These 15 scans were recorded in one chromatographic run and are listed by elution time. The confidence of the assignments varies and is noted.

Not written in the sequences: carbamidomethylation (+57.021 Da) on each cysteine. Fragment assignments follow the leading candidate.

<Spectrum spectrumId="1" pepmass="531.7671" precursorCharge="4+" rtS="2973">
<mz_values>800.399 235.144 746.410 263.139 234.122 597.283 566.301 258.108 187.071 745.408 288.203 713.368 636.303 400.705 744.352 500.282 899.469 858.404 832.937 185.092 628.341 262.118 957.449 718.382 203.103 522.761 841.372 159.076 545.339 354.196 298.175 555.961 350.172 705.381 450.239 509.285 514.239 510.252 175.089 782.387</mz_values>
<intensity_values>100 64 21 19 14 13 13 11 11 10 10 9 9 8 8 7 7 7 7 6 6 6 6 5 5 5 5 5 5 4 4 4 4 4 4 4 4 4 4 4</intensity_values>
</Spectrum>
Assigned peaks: 258.11 b3, 187.07 b2, 832.94 y16 2+, 718.38 y13 2+, 159.08 a2, 545.34 y4
Proposed sequence: ADAAMAASPHAVDGNTVELKR
Conf.: fair, 75%

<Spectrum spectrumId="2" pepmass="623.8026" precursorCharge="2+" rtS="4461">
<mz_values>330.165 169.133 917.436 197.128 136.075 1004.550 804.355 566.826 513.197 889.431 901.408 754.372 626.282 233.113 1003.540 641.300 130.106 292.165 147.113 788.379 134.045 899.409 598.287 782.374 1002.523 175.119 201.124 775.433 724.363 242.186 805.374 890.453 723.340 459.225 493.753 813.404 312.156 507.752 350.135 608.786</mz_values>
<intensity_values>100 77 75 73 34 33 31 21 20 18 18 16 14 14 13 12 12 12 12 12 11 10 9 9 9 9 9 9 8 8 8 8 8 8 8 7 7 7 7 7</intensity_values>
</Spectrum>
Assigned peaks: 330.17 y3, 917.44 b7, 136.08 imm. Y, 804.36 b6, 513.20 int(YGYE), 233.11 y2, 292.17 b2, 134.05 y1, 459.23 b7 2+, 312.16 y3-H2O, 507.75 b8 2+, 350.14 int(GYE)
Proposed sequence: YKYGYEIPVD
Conf.: firm, 99%
Share of listed intensity explained: 42%; Termini: one end was not made by the enzyme

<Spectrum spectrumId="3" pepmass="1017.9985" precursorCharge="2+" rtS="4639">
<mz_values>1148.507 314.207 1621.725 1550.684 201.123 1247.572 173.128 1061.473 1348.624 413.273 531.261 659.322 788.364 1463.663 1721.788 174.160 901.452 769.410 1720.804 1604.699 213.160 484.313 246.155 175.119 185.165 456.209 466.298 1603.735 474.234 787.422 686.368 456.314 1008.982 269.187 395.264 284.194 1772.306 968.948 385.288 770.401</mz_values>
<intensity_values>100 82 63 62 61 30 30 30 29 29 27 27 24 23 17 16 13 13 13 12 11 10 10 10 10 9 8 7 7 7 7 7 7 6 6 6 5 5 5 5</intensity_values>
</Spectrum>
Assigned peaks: 1148.51 y10, 314.21 b3, 1621.73 y15, 1550.68 y14, 201.12 b2, 1247.57 y11, 173.13 a2, 1061.47 y9, 1348.62 y12, 413.27 b4, 531.26 y5, 659.32 y6, 788.36 y7, 1463.66 y13, 901.45 y8, 769.41 b8-H2O, 1720.80 y16, 1604.70 y15-NH3, 213.16 int(VL), 484.31 b5, 246.16 y2, 175.12 y1, 185.17 int(VL-CO), 466.30 b5-H2O, 1603.74 y15-H2O, 474.23 y4, 787.42 b8, 686.37 b7, 456.31 a5, 1008.98 precursor-NH3 2+, 395.26 b4-H2O, 284.19 int(LVA)
Proposed sequence: TVLVASDTVSCLEQGNNAR as its M+1 isotope
Conf.: firm, 99%
Share of listed intensity explained: 92%

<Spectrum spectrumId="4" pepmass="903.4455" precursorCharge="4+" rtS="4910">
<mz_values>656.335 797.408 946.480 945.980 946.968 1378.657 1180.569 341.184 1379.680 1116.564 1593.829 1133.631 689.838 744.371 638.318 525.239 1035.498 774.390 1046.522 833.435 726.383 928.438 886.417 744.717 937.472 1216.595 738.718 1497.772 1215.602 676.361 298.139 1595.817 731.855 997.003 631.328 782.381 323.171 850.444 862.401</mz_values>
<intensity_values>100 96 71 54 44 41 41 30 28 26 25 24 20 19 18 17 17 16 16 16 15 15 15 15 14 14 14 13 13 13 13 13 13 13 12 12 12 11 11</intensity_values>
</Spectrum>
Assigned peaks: 656.34 b6, 797.41 y15 2+, 946.48 y18 2+ isotope, 945.98 y18 2+, 1378.66 b13, 1180.57 b11, 341.18 int(TPAA), 1593.83 y15, 689.84 b13 2+, 744.37 y22 3+, 638.32 b6-H2O, 928.44 y8, 937.47 b9, 1216.60 y11 isotope, 1215.60 y11, 298.14 int(PEA), 850.44 b8
Proposed sequence: RSPLSDPPSQDPTPAATPEAPPAISTVVHATDEEK as its M+2 isotope
Conf.: good, 90%
Share of listed intensity explained: 61%

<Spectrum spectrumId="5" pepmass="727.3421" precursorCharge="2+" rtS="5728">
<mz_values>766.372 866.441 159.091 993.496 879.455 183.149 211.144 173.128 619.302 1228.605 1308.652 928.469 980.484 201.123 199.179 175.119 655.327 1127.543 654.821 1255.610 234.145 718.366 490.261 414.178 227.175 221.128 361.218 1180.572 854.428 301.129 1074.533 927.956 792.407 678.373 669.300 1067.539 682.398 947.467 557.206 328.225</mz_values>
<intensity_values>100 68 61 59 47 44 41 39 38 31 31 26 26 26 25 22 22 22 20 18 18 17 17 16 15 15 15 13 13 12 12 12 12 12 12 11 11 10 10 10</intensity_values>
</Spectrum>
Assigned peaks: 766.37 y6, 159.09 imm. W, 993.50 y8, 879.46 y7, 619.30 y5, 175.12 y1, 490.26 y4, 361.22 y3, 669.30 b6-H2O
Proposed sequence: EGSWNLFEESVR as its M+1 isotope
Conf.: firm, 99%
Share of listed intensity explained: 36%

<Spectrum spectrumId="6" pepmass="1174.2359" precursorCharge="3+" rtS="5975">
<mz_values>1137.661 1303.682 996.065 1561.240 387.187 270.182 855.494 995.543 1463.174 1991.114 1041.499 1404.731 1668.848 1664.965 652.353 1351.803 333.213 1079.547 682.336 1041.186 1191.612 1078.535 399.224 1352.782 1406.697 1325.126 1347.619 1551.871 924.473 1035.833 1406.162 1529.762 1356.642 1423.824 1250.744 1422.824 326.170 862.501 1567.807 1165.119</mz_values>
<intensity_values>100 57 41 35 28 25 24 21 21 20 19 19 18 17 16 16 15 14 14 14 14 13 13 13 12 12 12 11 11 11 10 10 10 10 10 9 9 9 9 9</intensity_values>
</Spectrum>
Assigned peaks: 1303.68 y12, 1561.24 y29 2+, 270.18 b3, 1463.17 y27 2+, 1404.73 y13, 1668.85 y15, 652.35 y12 2+, 333.21 y3, 399.22 b4, 1347.62 y25-H2O 2+, 1406.16 y26 2+, 1356.64 y25 2+, 326.17 int(VEP), 862.50 y8, 1567.81 y14
Proposed sequence: GLVEPVNVM[+15.9949]DNGDGTHTVTYTPSQEGPYIVSVK as its M+1 isotope
Conf.: good, 85%
Share of listed intensity explained: 37%

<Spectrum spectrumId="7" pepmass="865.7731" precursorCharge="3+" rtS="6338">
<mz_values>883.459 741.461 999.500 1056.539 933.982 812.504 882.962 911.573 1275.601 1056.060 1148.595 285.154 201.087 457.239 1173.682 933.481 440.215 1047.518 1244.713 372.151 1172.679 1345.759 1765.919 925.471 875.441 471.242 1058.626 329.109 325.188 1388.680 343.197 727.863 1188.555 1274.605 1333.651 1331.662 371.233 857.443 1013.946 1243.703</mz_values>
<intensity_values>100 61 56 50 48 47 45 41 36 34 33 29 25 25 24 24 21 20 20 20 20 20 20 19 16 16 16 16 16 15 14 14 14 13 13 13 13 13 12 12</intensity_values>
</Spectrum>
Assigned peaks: 883.46 y15 2+, 741.46 y6, 999.50 y17 2+, 933.98 y16 2+, 812.50 y7, 911.57 y8, 1056.06 y18 2+, 201.09 b2, 1173.68 y10, 1047.52 y18-NH3 2+, 1244.71 y11, 372.15 b4, 1345.76 y12, 1765.92 y15, 925.47 y16-NH3 2+, 1058.63 y9, 371.23 y6 2+
Proposed sequence: AENGLLMTPCYTAN[+0.9840]FVAPEVLKR
Conf.: good, 85%
Share of listed intensity explained: 55%

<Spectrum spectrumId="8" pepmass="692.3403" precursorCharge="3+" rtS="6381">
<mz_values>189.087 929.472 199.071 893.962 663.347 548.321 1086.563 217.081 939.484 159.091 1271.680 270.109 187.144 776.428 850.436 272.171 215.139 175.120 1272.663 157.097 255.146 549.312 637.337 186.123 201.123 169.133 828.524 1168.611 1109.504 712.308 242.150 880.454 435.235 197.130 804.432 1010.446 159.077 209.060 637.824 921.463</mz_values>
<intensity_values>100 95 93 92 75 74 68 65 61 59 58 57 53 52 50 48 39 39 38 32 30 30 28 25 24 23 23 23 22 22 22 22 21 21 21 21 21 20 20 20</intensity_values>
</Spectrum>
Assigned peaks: 189.09 a2, 929.47 y16 2+, 199.07 b2-H2O, 893.96 y15 2+, 663.35 y5, 548.32 y4, 1086.56 y8, 217.08 b2, 939.48 y7, 1271.68 y10, 270.11 b3-H2O, 776.43 y6, 850.44 y14 2+, 272.17 y2, 175.12 y1, 255.15 y2-NH3, 186.12 int(GK), 435.24 y3, 159.08 int(AS)
Proposed sequence: DTASGEEIGKFYLDLYPR as its M+1 isotope
Conf.: firm, 99%
Share of listed intensity explained: 66%

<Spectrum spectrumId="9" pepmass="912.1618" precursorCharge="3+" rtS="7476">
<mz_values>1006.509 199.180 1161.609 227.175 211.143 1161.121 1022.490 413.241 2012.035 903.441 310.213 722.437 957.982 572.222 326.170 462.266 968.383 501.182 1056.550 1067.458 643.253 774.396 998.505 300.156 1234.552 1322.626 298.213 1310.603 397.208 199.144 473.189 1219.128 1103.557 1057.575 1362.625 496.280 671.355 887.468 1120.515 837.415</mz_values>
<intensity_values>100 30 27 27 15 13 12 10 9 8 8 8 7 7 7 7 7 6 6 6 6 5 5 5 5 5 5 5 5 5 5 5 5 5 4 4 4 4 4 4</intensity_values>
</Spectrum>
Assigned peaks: 1006.51 y17 2+, 199.18 a2, 227.18 b2, 211.14 int(PL), 1161.12 y20 2+, 413.24 b4, 2012.04 y17, 310.21 int(PLV), 722.44 b7, 957.98 y16 2+, 326.17 int(DPL), 462.27 y4, 300.16 int(LAD), 1234.55 y10, 298.21 b3, 397.21 int(LADP), 1362.63 y11
Proposed sequence: LLADPLVPPQLTIKDFYMTDSISR as its M+1 isotope
Conf.: good, 90%
Share of listed intensity explained: 64%

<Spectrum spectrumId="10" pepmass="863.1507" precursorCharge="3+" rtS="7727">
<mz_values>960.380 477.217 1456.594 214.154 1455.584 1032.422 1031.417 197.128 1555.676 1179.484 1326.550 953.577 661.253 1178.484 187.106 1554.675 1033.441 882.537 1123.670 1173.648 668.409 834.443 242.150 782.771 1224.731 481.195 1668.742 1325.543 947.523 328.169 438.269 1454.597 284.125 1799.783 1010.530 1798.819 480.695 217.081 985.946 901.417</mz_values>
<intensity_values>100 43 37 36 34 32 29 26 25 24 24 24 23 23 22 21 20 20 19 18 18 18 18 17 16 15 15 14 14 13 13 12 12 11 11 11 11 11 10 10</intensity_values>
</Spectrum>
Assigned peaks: 214.15 a2, 953.58 y9, 882.54 y8, 1123.67 y11, 1173.65 y23 2+, 668.41 y6, 242.15 b2, 782.77 y23 3+, 1224.73 y12, 438.27 b4, 1010.53 y20-NH3 2+
Proposed sequence: QIPVLQTNN[+0.9840]GPSLTGLATIATHLVK
Conf.: fair, 70%
Other contenders: QIPVLQTN[+0.9840]NGPSLTGLATIATHLVK, speculative, 10%; QIPVLQ[+0.9840]TNNGPSLTGLATIATHLVK, speculative, 5%
These differ only in where the modification sits.

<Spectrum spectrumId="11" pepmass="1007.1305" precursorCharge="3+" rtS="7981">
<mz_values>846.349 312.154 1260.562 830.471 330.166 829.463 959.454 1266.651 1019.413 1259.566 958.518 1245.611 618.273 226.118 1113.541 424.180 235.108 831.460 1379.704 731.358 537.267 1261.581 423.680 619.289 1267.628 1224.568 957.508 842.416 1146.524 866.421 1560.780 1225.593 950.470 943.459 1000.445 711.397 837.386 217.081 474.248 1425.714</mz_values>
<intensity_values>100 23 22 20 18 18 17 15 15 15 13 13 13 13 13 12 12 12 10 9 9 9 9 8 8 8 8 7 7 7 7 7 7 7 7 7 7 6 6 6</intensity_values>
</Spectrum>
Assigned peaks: 846.35 y7, 312.15 b3-H2O, 1260.56 y10 isotope, 330.17 b3, 959.45 y8, 1259.57 y10, 618.27 int(PYLED), 424.18 y7 2+ isotope, 731.36 int(PYLEDI), 537.27 int(IYPY), 423.68 y7 2+, 866.42 b7, 217.08 b2, 474.25 y4
Proposed sequence: DTIYPYLEDIPDPQVNWIPCDNANR as its M+1 isotope
Conf.: tentative, 40%
Other contenders: DTIYPYLEDIPDPQVN[+0.9840]WIPCDNANR, speculative, 10%; DTIYPYLEDIPDPQ[+0.9840]VNWIPCDNANR, speculative, 10%

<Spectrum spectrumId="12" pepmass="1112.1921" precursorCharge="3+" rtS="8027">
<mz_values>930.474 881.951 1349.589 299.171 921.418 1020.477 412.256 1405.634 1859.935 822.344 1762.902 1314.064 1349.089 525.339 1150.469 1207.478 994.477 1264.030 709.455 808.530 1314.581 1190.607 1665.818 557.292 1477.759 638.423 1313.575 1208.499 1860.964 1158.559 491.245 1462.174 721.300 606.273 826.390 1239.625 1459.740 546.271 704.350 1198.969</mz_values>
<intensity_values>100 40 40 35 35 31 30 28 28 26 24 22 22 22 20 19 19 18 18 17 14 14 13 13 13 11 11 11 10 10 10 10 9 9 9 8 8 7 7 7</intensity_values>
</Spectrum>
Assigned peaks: 1349.59 y24 2+ isotope, 299.17 b3, 921.42 y8, 1020.48 y9, 412.26 b4, 1405.63 y25 2+, 822.34 y7, 1349.09 y24 2+, 525.34 b5, 1150.47 y20 2+, 1207.48 y21 2+, 1264.03 y22 2+, 709.46 b7, 808.53 b8, 638.42 b6, 1313.58 y23 2+, 491.25 y4, 1462.17 y26 2+, 721.30 y6, 606.27 y5, 1198.97 y21-NH3 2+
Proposed sequence: GLQLILAVLNPETNEDEDDNVVVTDDTNEK + a sodium ion in place of a proton (+21.982 Da) (site open)
Conf.: tentative, 40%

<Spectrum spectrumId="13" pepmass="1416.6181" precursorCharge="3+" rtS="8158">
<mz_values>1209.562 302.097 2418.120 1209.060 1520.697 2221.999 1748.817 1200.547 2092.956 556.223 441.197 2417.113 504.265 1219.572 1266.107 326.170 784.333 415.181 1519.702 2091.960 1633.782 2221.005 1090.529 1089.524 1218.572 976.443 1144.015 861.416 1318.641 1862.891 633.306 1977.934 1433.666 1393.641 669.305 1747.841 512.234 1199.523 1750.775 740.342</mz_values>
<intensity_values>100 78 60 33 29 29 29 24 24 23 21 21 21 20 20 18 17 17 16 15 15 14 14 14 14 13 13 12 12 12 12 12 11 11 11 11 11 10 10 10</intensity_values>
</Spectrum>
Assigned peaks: 1393.64 y12
Proposed sequence: EFEELIDSNHDGIVTMEELENYMDPMNEYNALNEAK as its M+1 isotope
Conf.: speculative, 30%

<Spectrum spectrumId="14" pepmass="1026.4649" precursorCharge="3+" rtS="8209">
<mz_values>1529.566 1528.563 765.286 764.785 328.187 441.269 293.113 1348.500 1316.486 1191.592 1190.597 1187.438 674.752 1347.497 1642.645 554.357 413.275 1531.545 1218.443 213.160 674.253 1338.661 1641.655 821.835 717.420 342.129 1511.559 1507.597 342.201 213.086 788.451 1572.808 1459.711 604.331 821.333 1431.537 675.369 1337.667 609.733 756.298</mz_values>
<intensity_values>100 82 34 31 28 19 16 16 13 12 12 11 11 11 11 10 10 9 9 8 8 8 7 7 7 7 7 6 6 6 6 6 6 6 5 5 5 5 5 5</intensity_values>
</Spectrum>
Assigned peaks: 1529.57 y13 isotope, 1528.56 y13, 328.19 b3, 441.27 b4, 293.11 y2-H2O, 1316.49 y11, 1191.59 b11 isotope, 1190.60 b11, 1187.44 y10, 1642.65 y14 isotope, 554.36 b5, 413.28 a4, 213.16 b2, 1338.66 b12 isotope, 1641.66 y14, 717.42 b6, 342.13 int(PDE), 1511.56 y13-NH3, 342.20 int(DIL), 213.09 int(PD), 788.45 b7, 1431.54 y12, 1337.67 b12
Proposed sequence: IVDILYATDEGFVIPDEGGPQEEQEEY and a sodium ion in place of a proton (+21.982 Da), position not fixed by the fragments
Conf.: good, 90%
From protein: Microtubule-associated protein RP/EB family member 1 (Mapre1, G3HE84)

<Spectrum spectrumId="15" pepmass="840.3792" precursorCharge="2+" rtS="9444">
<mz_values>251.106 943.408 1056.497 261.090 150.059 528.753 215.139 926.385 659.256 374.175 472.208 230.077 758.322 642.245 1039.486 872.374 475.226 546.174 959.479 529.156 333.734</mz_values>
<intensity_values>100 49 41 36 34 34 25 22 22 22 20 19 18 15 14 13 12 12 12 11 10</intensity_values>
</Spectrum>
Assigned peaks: 251.11 y2, 943.41 b9, 1056.50 b10, 261.09 int(ME), 150.06 y1, 215.14 int(LT), 926.39 b9-NH3, 659.26 b6, 374.18 int(IME), 230.08 b2, 758.32 b7, 642.25 b6-NH3, 1039.49 b10-NH3, 872.37 b8, 475.23 y4-H2O, 546.17 b5, 529.16 b5-NH3
Proposed sequence: NN[+0.9840]SNDIVNAIMELTM
Conf.: tentative, 45%
Other contenders: N[+0.9840]NSNDIVNAIMELTM, tentative, 45%
These differ only in where the modification sits.
From protein: Nascent polypeptide-associated complex subunit alpha (LOC100762735, A0A8C2QLF0)

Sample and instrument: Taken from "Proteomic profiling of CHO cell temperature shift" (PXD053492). Sample origin: Cricetulus griseus. The study asks how lowering culture temperature changes the proteome of a monoclonal antibody-producing CHO-K1 cell line. Shake-flask cultures were grown at 37 °C, and after 48 h some flasks were shifted to 31 °C while the others stayed at 37 °C. Cells were sampled for label-free LC-MS/MS proteomics. The sample: strain: CHO-K1 (monoclonal antibody producing); material: cells; medium: SFM-II; treatment: 37 °C (no shift). Digestion: trypsin. Spectra from Orbitrap Eclipse, fragmentation method HCD.